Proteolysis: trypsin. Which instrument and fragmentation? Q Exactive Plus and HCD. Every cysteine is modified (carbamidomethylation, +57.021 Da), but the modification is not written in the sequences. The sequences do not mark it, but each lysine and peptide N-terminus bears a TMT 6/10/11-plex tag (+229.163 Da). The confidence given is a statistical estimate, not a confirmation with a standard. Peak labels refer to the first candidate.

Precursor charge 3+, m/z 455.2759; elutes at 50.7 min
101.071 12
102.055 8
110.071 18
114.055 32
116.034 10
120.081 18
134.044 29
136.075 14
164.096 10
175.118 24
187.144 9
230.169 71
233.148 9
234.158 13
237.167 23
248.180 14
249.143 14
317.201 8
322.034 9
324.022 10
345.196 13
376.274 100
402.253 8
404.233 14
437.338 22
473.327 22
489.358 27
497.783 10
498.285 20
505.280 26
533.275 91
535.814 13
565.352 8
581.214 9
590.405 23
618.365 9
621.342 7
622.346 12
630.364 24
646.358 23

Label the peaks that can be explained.
y1 +K: 376.27
y2 +I: 489.36
y3 +T: 590.41
b1 +S: 317.20
b2 +S: 404.23
b3 +E: 533.28
b4 +L: 646.36
a3: 505.28
a4: 618.37
Imm-Q: 101.07
Imm-E: 102.06
cleaved tag: 230.17

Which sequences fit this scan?
SSELQTIK
Estimated probability: 99%

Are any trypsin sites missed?
Zero missed sites.